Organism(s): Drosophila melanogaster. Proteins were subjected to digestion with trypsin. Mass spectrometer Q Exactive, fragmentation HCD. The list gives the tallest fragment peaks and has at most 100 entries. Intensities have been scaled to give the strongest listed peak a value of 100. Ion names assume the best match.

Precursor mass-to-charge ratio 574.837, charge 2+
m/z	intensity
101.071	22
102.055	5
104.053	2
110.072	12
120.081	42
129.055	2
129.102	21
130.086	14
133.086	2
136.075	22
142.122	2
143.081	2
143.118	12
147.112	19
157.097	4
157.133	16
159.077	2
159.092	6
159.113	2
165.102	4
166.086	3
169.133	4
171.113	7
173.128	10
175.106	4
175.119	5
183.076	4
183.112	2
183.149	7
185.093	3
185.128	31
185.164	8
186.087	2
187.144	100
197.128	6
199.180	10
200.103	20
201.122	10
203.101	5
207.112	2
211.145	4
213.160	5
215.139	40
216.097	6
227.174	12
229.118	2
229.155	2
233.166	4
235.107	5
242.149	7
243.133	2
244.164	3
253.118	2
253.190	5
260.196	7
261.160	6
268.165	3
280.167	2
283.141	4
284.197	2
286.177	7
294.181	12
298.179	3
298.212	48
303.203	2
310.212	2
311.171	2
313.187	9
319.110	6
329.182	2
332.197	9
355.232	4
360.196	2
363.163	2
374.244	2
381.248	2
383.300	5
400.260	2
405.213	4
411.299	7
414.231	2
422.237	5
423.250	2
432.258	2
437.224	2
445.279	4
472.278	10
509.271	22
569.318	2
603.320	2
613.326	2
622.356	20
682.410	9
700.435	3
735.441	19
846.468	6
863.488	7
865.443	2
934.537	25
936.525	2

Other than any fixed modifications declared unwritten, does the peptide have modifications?
No modifications to list.

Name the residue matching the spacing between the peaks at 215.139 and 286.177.
With a residue mass of 71.037, alanine (A) matches the gap of 71.038.

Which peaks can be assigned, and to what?
m/z 187.144: a2
m/z 120.081: imm F
m/z 215.139: b2
m/z 185.128: LA internal
m/z 934.537: y8
m/z 101.071: imm Q
m/z 509.271: y4
m/z 129.102: y1-H2O
m/z 200.103: AQ internal
m/z 622.356: y5
m/z 147.112: y1
m/z 735.441: y6
m/z 157.133: LA-CO internal
m/z 130.086: y1-NH3
m/z 227.174: IL internal
m/z 294.181: y2
m/z 201.122: LS internal
m/z 173.128: LS-CO internal
m/z 199.180: IL-CO internal
m/z 313.187: LAQ internal
m/z 286.177: b3
m/z 242.149: QI internal
m/z 863.488: y7
m/z 216.097: SQ internal
m/z 197.128: b2-H2O
m/z 846.468: y7-NH3
m/z 422.237: y3
m/z 405.213: y3-NH3
m/z 355.232: QIL internal
m/z 268.165: b3-H2O
m/z 183.112: LS-H2O internal
m/z 414.231: b4
m/z 423.250: y7-H2O^2
m/z 432.258: y7^2
m/z 363.163: SQF internal
m/z 329.182: LSQ internal
m/z 311.171: LSQ-H2O internal

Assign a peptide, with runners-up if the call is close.
TLAQILSQFK [99%]

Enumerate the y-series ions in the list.
y1, y2, y3, y4, y5, y6, y7 and y8.

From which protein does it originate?
Exocyst complex component 5 (Sec10, Q9XTM1), residues 216 to 225; the same sequence is also encoded elsewhere (other genes: 1).

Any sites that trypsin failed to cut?
Missed sites: 0.

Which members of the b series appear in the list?
b2, b3 and b4.